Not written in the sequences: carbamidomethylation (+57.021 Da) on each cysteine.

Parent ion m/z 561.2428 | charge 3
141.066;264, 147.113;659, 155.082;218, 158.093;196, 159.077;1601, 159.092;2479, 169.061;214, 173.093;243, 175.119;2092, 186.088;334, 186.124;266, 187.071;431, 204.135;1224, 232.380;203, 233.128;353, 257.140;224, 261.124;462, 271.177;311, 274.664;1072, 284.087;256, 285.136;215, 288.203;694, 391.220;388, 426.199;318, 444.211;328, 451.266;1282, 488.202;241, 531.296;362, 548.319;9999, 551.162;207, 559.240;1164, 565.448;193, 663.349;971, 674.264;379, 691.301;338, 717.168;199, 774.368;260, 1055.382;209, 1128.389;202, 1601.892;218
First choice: DAKEDDCGQDPYIR
How sure: 0.99
Also possible: nothing close
Modified residues: only the fixed ones | Theoretical neutral mass: 1680.7050 Da | Backbone bonds with an ion: 9 of 13 | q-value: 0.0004 | Protein: Uroporphyrinogen-III synthase (Mgu, P10746) | Species: Homo sapiens | Observed mass: 1680.707 Da
Peak labels: y1-NH3 = 158.09, a2 = 159.08, b2-H2O = 169.06, y1 = 175.12, internal-GQ = 186.09, b2 = 187.07, internal-PY-CO = 233.13, internal-PY = 261.12, y2-NH3 = 271.18, y4^2 = 274.66, y2 = 288.20, b4-H2O = 426.20, b4 = 444.21, y3 = 451.27, internal-KEDD = 488.20, y4-NH3 = 531.30, y4 = 548.32, b5 = 559.24, y5 = 663.35, b6 = 674.26

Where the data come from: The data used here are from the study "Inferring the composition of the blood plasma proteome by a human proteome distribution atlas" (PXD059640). The sample derives from Homo sapiens. Proteins were cut into peptides with trypsin. Note that the data were acquired on Q Exactive with HCD fragmentation.